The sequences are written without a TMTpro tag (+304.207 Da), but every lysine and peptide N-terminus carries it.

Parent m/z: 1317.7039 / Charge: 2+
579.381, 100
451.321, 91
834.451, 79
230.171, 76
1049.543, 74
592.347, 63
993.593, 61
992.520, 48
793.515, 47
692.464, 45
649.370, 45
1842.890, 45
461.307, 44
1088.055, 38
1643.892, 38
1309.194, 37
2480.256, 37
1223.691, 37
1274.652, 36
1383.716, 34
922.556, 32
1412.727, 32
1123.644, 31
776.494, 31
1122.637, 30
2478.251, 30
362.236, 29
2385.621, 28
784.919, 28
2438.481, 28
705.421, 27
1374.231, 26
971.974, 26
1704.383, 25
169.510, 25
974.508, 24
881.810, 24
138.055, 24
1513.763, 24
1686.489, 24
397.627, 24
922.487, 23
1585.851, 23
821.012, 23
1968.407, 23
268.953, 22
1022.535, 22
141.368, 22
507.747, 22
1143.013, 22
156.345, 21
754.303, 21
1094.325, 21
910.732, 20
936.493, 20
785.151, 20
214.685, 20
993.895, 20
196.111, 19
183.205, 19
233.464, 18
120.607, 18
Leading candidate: GVMGGQSAGPQHTEAETIQK
Chance of being right: 99%
PTMs: only the fixed ones | Elemental formula: C99[13C]14H186N28[15N]4O37S | Theoretical neutral mass: 2633.3728 Da | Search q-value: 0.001 | Precursor neutral mass: 2633.393 Da | Residues whose order the peaks leave open: G5-Q6, S7-A8, P10-Q11
Peaks accounted for:
| m/z | ion |
|---|---|
| 579.381 | y2 |
| 451.321 | y1 |
| 834.451 | b6 |
| 1049.543 | b9 |
| 592.347 | b3 |
| 993.593 | y6 |
| 992.520 | b8 |
| 793.515 | y4 |
| 692.464 | y3 |
| 649.370 | b4 |
| 461.307 | b2 |
| 1309.194 | p-NH3^2+ |
| 1223.691 | y8 |
| 1274.652 | b11 |
| 922.556 | y5 |
| 1123.644 | y7 isotope |
| 776.494 | y4-NH3 |
| 1122.637 | y7 |
| 362.236 | b1 |
| 784.919 | y11-NH3^2+ |
| 971.974 | b17^2+ |
| 974.508 | b8-H2O |
| 1585.851 | y11 |

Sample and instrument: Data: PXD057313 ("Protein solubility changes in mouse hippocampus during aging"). Origin (species): Mus musculus. Recorded for this sample: run type: fraction series; material: hippocampus; fraction: 40. Protease for the digest: trypsin. Fragmentation by HCD; spectra measured on Orbitrap Exploris 480.